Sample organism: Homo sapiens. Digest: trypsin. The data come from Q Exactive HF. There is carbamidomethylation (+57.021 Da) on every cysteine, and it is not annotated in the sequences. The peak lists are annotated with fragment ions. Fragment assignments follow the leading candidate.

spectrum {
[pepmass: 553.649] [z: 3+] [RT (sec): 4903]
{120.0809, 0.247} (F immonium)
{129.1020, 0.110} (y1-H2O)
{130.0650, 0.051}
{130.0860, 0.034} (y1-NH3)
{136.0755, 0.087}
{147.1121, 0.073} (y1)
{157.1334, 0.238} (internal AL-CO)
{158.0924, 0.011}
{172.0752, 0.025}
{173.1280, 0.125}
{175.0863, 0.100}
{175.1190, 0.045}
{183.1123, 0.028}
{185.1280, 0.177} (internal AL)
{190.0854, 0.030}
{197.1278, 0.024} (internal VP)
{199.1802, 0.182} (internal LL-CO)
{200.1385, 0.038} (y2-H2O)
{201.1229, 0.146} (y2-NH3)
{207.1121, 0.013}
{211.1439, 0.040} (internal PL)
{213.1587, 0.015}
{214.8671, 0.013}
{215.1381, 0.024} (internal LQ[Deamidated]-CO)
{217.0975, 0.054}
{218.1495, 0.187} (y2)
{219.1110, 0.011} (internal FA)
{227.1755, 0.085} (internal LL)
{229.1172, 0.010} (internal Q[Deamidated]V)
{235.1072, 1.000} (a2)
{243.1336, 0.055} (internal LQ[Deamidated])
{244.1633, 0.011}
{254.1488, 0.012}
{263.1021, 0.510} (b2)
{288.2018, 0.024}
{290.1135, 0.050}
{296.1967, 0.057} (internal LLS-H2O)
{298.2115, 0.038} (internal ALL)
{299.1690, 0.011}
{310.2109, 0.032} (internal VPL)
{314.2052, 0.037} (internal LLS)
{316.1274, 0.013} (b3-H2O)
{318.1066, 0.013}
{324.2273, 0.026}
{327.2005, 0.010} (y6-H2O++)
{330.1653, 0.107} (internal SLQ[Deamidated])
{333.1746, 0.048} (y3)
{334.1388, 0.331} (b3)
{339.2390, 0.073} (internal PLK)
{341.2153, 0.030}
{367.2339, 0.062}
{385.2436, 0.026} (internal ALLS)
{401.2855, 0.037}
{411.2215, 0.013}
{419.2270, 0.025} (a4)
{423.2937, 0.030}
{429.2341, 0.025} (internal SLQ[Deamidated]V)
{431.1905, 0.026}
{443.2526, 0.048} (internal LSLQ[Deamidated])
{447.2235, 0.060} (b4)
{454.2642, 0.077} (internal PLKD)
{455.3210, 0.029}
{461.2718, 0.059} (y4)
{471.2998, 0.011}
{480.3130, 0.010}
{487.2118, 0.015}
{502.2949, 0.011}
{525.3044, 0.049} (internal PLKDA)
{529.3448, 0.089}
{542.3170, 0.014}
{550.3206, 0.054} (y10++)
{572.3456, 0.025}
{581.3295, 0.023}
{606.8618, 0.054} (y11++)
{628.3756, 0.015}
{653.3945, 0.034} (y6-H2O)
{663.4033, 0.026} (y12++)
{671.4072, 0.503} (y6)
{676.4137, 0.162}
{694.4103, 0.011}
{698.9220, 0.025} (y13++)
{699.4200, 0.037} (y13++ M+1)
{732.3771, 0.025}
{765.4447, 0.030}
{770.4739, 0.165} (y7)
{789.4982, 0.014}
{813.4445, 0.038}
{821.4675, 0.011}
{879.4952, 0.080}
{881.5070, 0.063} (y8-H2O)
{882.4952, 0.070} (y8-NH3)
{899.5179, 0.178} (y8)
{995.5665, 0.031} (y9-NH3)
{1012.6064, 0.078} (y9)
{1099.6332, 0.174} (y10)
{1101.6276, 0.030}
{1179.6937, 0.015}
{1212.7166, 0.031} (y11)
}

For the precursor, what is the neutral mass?
The neutral mass is 1657.925 Da, from (m/z − 1.00728) × 3.

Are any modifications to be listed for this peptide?
Yes, namely deamidation on Q8.

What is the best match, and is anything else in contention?
#1 DFALLSLQ[Deamidated]VPLKDAK [99%]